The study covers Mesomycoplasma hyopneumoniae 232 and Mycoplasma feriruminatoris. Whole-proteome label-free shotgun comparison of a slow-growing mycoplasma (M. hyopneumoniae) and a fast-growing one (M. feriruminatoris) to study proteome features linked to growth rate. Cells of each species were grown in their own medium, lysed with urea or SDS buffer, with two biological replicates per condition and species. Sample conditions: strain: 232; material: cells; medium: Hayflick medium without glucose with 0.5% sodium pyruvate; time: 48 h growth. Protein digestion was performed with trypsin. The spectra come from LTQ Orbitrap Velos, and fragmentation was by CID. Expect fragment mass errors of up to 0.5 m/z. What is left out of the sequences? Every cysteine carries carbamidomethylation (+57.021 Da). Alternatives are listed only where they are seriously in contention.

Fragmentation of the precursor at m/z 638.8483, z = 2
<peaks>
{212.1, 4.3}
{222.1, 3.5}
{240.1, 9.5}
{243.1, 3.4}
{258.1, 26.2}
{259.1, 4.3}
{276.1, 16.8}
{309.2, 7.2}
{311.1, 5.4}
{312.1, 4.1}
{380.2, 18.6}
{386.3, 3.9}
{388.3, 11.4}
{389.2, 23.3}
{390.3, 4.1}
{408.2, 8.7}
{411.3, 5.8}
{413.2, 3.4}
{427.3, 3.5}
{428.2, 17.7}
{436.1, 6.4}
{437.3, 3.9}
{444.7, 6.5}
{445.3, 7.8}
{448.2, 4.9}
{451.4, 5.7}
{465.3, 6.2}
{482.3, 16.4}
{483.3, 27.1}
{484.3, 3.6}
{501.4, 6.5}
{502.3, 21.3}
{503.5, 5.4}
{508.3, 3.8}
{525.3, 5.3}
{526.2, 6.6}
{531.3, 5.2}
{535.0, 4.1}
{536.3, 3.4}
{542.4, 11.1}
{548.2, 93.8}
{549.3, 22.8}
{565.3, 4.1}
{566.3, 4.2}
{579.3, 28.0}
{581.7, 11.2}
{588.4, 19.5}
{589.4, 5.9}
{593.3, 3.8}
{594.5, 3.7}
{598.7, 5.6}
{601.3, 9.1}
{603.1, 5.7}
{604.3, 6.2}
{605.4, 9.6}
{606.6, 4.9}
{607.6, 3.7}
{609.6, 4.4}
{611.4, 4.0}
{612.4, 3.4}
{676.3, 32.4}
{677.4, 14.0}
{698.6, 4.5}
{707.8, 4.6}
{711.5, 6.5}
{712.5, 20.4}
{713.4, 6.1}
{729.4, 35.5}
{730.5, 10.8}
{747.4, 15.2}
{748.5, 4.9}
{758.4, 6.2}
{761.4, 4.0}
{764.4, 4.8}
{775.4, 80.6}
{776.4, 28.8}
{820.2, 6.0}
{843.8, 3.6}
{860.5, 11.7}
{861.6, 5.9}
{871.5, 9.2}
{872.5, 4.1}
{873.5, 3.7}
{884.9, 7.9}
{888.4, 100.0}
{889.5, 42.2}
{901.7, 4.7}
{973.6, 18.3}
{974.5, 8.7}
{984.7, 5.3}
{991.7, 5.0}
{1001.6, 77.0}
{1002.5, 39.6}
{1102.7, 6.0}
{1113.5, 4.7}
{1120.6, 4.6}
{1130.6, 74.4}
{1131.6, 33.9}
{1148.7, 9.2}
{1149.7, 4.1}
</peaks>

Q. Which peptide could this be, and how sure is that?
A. REFDQVLLEK (prob. 0.99)

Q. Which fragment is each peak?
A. 888.4: b7; 548.2: b4; 775.4: b6; 1001.6: b8; 1130.6: b9; 889.5: b7 iso1; 1002.5: b8 iso1; 729.4: y6; 1131.6: b9 iso1; 676.3: b5; 776.4: b6 iso1; 258.1: a2 or y2-18; 389.2: y3; 549.3: b4 iso1; 502.3: y4; 712.5: y6-17; 973.6: y8-18 or a8; 276.1: y2; 677.4: b5 iso1; 860.5: a7; 388.3: b6(2+); 730.5: y6 iso1; 601.3: y5; 711.5: y6-18; 758.4: b6-17; 713.4: y6-17 iso1; 503.5: y4 iso1; 531.3: b4-17; 1113.5: b9-17; 1120.6: y9; 390.3: y3 iso1

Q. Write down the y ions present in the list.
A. y2, y3, y4, y5, y6 and y9.

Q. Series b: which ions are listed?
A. b4, b5, b6, b7, b8 and b9.